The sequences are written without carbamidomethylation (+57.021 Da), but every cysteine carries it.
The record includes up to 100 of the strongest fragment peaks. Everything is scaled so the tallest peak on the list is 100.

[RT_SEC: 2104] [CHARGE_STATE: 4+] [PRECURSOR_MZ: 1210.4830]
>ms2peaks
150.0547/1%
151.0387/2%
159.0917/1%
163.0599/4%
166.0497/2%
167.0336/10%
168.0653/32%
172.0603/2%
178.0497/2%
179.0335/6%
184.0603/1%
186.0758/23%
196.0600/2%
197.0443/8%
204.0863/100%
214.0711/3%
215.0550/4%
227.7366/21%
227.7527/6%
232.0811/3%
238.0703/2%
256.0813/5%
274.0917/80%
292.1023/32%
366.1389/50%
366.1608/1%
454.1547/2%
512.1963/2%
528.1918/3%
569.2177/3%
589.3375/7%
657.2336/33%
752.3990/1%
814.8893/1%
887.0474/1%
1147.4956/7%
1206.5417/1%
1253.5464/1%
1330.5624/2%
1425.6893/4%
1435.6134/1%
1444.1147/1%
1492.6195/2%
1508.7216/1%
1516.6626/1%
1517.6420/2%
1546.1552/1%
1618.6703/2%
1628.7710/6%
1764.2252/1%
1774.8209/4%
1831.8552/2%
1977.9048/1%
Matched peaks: no ion series assigned
Proposed peptide: none found
Precursor neutral mass: 4837.903 Da

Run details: Digestion was done with trypsin. Fragmentation mode: HCD.